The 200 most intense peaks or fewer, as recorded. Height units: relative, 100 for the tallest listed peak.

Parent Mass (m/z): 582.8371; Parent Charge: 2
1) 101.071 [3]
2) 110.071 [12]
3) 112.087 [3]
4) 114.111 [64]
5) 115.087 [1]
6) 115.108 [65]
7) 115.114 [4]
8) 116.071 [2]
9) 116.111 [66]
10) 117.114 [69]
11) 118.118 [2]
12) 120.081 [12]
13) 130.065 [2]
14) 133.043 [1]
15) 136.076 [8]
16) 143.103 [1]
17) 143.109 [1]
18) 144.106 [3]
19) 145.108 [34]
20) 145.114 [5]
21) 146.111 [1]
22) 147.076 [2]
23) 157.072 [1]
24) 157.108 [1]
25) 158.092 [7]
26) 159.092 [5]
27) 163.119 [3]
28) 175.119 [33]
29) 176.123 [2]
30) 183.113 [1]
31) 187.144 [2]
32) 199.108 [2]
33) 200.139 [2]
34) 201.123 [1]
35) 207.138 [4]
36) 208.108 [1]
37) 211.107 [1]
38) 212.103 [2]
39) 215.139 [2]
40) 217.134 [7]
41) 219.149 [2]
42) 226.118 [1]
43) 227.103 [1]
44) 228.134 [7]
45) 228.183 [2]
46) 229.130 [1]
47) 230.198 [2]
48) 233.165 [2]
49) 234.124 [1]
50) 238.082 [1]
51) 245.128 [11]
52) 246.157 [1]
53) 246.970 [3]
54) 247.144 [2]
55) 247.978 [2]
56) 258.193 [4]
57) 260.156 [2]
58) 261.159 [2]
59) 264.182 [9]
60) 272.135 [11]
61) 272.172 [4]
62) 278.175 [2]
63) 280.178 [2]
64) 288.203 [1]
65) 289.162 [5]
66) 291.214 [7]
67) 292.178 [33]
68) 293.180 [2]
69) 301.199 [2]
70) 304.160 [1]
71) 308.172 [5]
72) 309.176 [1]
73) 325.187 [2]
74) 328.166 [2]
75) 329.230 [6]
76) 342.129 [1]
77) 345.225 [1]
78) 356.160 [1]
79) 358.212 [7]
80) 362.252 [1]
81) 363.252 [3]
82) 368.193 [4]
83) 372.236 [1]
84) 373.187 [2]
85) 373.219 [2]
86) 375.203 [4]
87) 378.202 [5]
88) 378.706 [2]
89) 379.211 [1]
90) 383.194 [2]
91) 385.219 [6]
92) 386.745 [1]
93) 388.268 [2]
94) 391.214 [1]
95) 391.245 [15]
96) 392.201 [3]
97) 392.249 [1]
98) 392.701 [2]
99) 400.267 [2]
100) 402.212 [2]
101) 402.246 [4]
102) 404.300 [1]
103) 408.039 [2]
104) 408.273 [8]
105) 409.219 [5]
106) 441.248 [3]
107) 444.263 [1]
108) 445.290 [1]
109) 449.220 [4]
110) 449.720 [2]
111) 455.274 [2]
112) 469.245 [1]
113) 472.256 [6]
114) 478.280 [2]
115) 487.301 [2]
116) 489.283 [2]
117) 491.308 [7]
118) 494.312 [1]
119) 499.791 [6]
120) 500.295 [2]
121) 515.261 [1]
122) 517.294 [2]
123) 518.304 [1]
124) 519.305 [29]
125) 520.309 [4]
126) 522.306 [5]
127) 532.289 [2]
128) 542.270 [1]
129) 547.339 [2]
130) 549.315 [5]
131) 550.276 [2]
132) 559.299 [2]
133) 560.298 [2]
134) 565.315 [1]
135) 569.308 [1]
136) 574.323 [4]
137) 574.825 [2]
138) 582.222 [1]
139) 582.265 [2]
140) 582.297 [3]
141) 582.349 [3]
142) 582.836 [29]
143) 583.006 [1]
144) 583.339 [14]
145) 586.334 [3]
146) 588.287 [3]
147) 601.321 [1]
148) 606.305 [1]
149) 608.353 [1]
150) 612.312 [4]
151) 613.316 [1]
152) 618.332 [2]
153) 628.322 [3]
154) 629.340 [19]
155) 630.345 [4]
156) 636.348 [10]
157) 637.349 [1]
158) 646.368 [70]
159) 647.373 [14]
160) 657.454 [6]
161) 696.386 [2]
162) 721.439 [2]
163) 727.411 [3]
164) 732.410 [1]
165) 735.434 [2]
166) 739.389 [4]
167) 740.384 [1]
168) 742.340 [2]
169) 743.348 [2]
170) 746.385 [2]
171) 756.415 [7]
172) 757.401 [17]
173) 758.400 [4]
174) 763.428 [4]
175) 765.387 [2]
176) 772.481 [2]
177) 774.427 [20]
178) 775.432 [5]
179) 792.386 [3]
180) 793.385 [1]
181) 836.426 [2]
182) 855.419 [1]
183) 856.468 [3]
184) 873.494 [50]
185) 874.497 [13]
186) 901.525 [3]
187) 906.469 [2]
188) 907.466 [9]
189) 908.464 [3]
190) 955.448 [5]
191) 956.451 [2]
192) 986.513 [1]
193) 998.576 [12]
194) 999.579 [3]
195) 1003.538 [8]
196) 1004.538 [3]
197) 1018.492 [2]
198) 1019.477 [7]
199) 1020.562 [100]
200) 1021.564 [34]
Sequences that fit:
  (itraq4)-FVQPFLNR [firm]
Modifications: an iTRAQ 4-plex tag on the N-terminus
Molecular formula: C53[13C]3H85N14[15N]O12
Monoisotopic mass: 1163.6573 Da
Mass error: +2.0 ppm
Matched intensity: 62%
Bond coverage: 7 of 7
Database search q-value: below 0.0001
Species: Mus musculus
Measured neutral mass: 1163.660 Da
Residues whose order the peaks leave open: none
Identified fragments: y5 646.368 | tag reporter 117.114 | tag reporter 116.111 | tag reporter 115.108 | tag reporter 114.111 | y7 873.494 | cleaved tag 145.108 | y1 175.119 | b1 292.178 | prec++ 582.836 | b3 519.305 | y6 774.427 | y5-NH3 629.340 | y6-NH3 757.401 | b2 391.245 | prec++ M+1 583.339 | y5 M+1 647.373 | y7 M+1 874.497 | imm. F 120.081 | y2-NH3 272.135 | internal-PF 245.128 | a1 264.182 | y1-NH3 158.092 | internal-VQ 228.134 | internal-PFL 358.212 | internal-PF-CO 217.134 | a3 491.308 | y3-NH3 385.219 | internal-VQPF 472.256 | y4 549.315 | y6 M+1 775.432 | y2 289.162 | y3 402.246 | b5 763.428 | y6-NH3 M+1 758.400 | internal-FLN 375.203 | b3 M+1 520.309 | y5-NH3 M+1 630.345 | prec-NH3++ 574.323 | tag reporter 115.114 | a2 363.252 | imm. R-NH3 112.087 | imm. Q 101.071 | y7-NH3 856.468 | y1 M+1 176.123 | internal-FL 261.159 | internal-FL-CO 233.165 | y4-NH3 532.289 | internal-QPF 373.187 | b1 M+1 293.180 | internal-VQ-CO 200.139 | tag reporter M+1 118.118 | prec-NH3++ M+1 574.825 | internal-VQP 325.187 | a5 735.434 | y1-H2O 157.108 | b2 M+1 392.249 | internal-QP 226.118 | cleaved tag M+1 146.111

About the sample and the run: Taxon: Mus musculus. Sample conditions: material: sperm; itraq mix: Cmtm4 knockout and wild type. The protein sample was treated with trypsin for digestion. These spectra were measured on Q Exactive.